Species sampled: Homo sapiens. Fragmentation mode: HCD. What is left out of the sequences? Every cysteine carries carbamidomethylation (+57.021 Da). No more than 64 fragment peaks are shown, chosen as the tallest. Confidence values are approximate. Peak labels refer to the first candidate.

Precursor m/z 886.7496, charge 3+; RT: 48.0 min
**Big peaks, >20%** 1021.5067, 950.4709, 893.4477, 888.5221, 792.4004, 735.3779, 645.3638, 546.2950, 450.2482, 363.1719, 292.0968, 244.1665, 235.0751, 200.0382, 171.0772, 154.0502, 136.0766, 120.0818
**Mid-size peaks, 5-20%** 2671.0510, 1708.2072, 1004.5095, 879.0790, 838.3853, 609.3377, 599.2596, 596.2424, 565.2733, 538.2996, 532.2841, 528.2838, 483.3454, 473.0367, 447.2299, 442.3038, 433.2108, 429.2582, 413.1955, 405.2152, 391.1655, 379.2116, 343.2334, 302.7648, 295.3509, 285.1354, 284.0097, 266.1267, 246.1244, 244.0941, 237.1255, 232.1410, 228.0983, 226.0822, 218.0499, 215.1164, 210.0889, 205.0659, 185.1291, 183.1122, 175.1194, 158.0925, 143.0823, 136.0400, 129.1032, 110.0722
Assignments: 175.1194 y(1) | 232.1410 y(2) | 379.2116 y(3) | 450.2482 y(4) | 565.2733 y(5) | 735.3779 y(7) | 792.4004 y(8) | 893.4477 y(9) | 447.2299 y(9) 2+ | 950.4709 y(10) | 1021.5067 y(11) | 235.0751 b(2) | 292.0968 b(3) | 391.1655 b(4) | 158.0925 y(1)-NH3 | 215.1164 y(2)-NH3 | 171.0772 b(2)-CH4SO | 228.0983 b(3)-CH4SO | 363.1719 a(4) | 185.1291 internal IA | 205.0659 internal M(ox)G | 244.0941 internal QD | 266.1267 internal HQ | 285.1354 internal FH | 413.1955 internal FHQ | 110.0722 imm H | 120.0818 imm F | 136.0766 imm Y
Sequences that fit:
1) SM(ox)GVYDIAFHQDGSLAGTGGLDAFGR [secure, 99%]
Chemical formula: C115H172N32O39S; Explained intensity: 58%; Bonds covered: 13 of 25; From protein: U4/U6 small nuclear ribonucleoprotein Prp4 (PRPF4, O43172); Residues: 365-390; Protein's organism: Homo sapiens